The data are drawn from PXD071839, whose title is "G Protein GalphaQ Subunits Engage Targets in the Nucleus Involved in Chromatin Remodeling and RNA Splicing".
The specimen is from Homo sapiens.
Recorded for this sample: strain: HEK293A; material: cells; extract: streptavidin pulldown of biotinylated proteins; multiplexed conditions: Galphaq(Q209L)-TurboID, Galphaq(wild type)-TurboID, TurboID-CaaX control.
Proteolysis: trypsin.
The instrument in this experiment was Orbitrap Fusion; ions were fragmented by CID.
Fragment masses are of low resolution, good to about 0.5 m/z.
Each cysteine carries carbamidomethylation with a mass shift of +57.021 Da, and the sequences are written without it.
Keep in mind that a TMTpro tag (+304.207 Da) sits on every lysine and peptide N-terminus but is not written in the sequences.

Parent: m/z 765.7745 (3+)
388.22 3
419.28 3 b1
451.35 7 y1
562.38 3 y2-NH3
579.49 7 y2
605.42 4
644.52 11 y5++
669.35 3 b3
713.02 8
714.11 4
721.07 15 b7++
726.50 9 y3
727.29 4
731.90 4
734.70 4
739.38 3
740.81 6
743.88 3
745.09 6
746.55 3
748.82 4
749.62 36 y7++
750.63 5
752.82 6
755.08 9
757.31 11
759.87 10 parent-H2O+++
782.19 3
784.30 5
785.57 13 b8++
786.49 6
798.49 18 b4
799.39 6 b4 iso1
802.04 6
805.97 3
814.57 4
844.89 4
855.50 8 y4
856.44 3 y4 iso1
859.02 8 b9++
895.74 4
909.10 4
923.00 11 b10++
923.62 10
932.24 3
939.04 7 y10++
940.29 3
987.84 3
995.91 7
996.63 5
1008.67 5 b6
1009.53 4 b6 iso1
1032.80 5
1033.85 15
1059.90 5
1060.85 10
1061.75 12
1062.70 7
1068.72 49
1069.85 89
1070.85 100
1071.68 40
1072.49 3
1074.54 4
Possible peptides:
  NSYEPIKEFQK | secure, 99%
Formula: C87[13C]21H170N18[15N]6O29; Theoretical neutral mass: 2294.3092 Da; Precursor error: -3.3 ppm; Share of listed intensity explained: 28%; Backbone bonds with an ion: 8 of 10; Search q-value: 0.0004; From protein: Centrosome-associated protein 350 (CEP350, Q5VT06); Organism: Homo sapiens; Neutral mass: 2294.302 Da